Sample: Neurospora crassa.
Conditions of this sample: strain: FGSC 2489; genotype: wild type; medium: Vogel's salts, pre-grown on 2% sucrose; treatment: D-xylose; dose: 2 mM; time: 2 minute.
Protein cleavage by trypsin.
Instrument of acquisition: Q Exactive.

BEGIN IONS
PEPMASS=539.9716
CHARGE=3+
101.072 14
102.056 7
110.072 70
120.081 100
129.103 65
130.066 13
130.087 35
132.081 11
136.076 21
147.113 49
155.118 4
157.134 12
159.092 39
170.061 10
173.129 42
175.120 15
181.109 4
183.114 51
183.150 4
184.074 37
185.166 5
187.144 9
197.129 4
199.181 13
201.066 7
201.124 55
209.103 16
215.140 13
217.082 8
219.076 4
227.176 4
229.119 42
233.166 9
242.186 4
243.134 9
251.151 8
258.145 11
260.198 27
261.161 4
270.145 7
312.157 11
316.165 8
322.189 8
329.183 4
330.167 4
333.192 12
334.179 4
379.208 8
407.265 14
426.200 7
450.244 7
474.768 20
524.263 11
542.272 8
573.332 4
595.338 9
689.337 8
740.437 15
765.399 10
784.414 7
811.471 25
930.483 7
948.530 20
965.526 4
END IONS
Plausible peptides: {"LDTVGAIHAFSVFLK": 0.99}
Elemental formula: C77H120N18O20
Error: +0.2 ppm
Share of listed intensity explained: 60%
Bond coverage: 9 of 14
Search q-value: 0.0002
Species: Neurospora crassa
Residues the ladder does not order: L1-D2, G5-I7, F10-V12
Assignments:
imm H: 110.07
imm F: 120.08
y1-H2O: 129.10
y1-NH3: 130.09
y1: 147.11
internal-HA-CO: 181.11
a2: 201.12
internal-HA: 209.10
internal-DT: 217.08
b2: 229.12
internal-FL-CO: 233.17
y2-H2O: 242.19
internal-IH: 251.15
internal-TVG: 258.15
y2: 260.20
internal-FL: 261.16
b3-H2O: 312.16
internal-FSV-H2O: 316.17
internal-AIH: 322.19
internal-TVGA: 329.18
b3: 330.17
internal-FSV: 334.18
internal-GAIH: 379.21
y3: 407.27
y8^2+: 474.77
y11^2+: 595.34
y6: 740.44
y7: 811.47
y8: 948.53